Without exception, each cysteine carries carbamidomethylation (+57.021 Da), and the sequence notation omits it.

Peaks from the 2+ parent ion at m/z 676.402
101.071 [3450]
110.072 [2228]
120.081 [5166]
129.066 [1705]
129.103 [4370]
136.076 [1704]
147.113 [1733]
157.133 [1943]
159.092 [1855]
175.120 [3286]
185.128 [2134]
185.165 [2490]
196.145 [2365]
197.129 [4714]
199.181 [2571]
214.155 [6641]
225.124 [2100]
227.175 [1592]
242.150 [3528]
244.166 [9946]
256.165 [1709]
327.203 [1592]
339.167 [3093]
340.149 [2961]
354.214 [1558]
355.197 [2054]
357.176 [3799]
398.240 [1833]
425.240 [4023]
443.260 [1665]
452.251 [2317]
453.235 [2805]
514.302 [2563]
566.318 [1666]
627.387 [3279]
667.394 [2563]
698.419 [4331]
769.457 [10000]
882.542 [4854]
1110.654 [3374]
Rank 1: QLDLLAALAAQPK (high, 99%)
Modifications: none | Chemical formula: C61H106N16O18 | Theoretical neutral mass: 1350.7871 Da | Intensity explained: 75% | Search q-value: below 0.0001 | Taxon: Myxococcus xanthus | Measured neutral mass: 1350.789 Da | Order not fixed by the main ion series: Q1-L2, A10-Q11
What each peak is:
101.071 [3450] [a1]
110.072 [2228] [unassigned]
120.081 [5166] [unassigned]
129.066 [1705] [unassigned]
129.103 [4370] [y1-H2O]
136.076 [1704] [unassigned]
147.113 [1733] [y1]
157.133 [1943] [internal LA-CO]
159.092 [1855] [unassigned]
175.120 [3286] [unassigned]
185.128 [2134] [internal LA]
185.165 [2490] [unassigned]
196.145 [2365] [unassigned]
197.129 [4714] [unassigned]
199.181 [2571] [internal LL-CO]
214.155 [6641] [a2]
225.124 [2100] [b2-NH3]
227.175 [1592] [internal LL]
242.150 [3528] [b2]
244.166 [9946] [y2]
256.165 [1709] [internal LAA]
327.203 [1592] [internal AALA]
339.167 [3093] [b3-H2O]
340.149 [2961] [b3-NH3]
354.214 [1558] [y3-H2O]
355.197 [2054] [y3-NH3]
357.176 [3799] [b3]
398.240 [1833] [unassigned]
425.240 [4023] [unassigned]
443.260 [1665] [y4]
452.251 [2317] [b4-H2O]
453.235 [2805] [b4-NH3]
514.302 [2563] [y5]
566.318 [1666] [b5-NH3]
627.387 [3279] [y6]
667.394 [2563] [parent-H2O^2]
698.419 [4331] [y7]
769.457 [10000] [y8]
882.542 [4854] [y9]
1110.654 [3374] [y11]

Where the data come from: Taxonomy: Myxococcus xanthus DK 1622. Digested with trypsin. Instrument: Q Exactive.